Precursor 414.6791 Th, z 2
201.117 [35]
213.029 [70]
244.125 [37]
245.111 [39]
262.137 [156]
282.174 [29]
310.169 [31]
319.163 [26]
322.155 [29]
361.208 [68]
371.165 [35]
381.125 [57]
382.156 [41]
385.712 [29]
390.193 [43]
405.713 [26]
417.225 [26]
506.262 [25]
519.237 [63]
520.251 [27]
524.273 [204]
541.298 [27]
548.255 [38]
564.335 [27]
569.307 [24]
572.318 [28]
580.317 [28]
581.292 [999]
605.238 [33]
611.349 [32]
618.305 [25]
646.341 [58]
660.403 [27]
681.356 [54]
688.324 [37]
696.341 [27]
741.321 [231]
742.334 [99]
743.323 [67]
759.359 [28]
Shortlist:
#1 SC[Carbamidomethyl]GYVDK (0.99)
Chemical formula: C34H53N9O13S
Bond coverage: 5 of 6
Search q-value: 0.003
From protein: Uncharacterized protein (NEF87_004536, A0ABY6HXJ6)
Residues: 72-78
Protein's organism: Candidatus Lokiarchaeum
Precursor neutral mass: 827.344 Da
Order not shown by the fragments: D6-K7
Interpreted peaks: y2-H2O 244.125, y2-NH3 245.111, y2 262.137, y3 361.208, y6++ 371.165, internal-C[Carbamidomethyl]GY 381.125, y4-H2O 506.262, y4 524.273, y5 581.292, y6 741.321

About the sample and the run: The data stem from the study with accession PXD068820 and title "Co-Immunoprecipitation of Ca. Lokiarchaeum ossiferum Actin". The sample was obtained from Candidatus Lokiarchaeum ossiferum. Experimental condition: material: formaldehyde-crosslinked cell lysate; treatment: anti-Lokiactin antibody pull-down; extract: immunoprecipitation, on-bead digest. Peptides were produced with trypsin as the protease. Spectra were acquired on timsTOF HT.